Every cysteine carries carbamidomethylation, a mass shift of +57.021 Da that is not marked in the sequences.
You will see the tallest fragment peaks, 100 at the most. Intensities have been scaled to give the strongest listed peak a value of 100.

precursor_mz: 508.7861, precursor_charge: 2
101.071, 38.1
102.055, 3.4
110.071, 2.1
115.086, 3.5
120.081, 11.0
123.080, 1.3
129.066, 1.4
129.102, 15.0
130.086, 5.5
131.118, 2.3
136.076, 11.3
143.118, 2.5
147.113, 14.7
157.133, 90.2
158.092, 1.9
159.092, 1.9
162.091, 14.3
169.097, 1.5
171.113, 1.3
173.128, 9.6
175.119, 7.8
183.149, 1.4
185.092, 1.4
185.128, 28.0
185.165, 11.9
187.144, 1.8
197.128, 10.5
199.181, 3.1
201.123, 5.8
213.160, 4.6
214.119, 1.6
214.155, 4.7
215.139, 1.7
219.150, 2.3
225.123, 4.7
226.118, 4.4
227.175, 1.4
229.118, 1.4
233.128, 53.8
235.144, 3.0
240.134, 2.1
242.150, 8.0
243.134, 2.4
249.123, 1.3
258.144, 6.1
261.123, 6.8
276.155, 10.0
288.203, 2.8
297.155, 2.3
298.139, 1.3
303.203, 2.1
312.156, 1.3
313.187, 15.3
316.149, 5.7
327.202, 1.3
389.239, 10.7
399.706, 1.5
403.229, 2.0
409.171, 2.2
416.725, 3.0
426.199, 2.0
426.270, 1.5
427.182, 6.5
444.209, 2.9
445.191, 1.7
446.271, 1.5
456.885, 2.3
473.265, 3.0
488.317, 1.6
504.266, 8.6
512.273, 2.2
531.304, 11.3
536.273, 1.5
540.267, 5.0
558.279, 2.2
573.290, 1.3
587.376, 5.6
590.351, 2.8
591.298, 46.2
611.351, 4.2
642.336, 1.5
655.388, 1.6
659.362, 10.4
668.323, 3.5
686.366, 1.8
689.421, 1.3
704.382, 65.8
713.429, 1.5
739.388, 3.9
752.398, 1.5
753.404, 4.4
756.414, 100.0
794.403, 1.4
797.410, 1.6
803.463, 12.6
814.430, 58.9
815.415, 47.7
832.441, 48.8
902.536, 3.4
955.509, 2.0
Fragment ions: 101.07 imm. Q; 102.06 imm. E; 129.10 y1-H2O; 130.09 y1-NH3; 147.11 y1; 157.13 a2; 173.13 LS-CO internal; 185.13 b2; 201.12 LS internal; 214.16 LQ-CO internal; 215.14 LE-CO internal; 225.12 LE-H2O internal; 229.12 DL internal; 242.15 LQ internal; 243.13 LE internal; 258.14 y2-H2O; 276.16 y2; 298.14 LSD-H2O internal; 313.19 b3; 316.15 LSD internal; 389.24 y3; 416.73 y7++; 426.27 b4; 444.21 QLSD internal; 445.19 SDLE internal; 473.27 y8++; 504.27 y4; 573.29 y5-H2O; 591.30 y5; 686.37 y6-H2O; 704.38 y6; 814.43 y7-H2O; 815.42 y7-NH3; 832.44 y7
Top candidate: ALQLSDLEK (prob. 0.99)
Mods: none
Chemical formula: C44H77N11O16
Calculated mass: 1015.5550 Da
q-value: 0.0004

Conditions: Biological source: Nicotiana benthamiana. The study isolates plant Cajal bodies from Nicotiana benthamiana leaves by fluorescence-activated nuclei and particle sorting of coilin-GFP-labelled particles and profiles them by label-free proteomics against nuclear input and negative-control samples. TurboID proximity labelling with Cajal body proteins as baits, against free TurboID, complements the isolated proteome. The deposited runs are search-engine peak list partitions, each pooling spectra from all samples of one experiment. Proteolytic enzyme: trypsin. Fragment peaks have been charge-reduced to 1+ wherever their charge could be determined.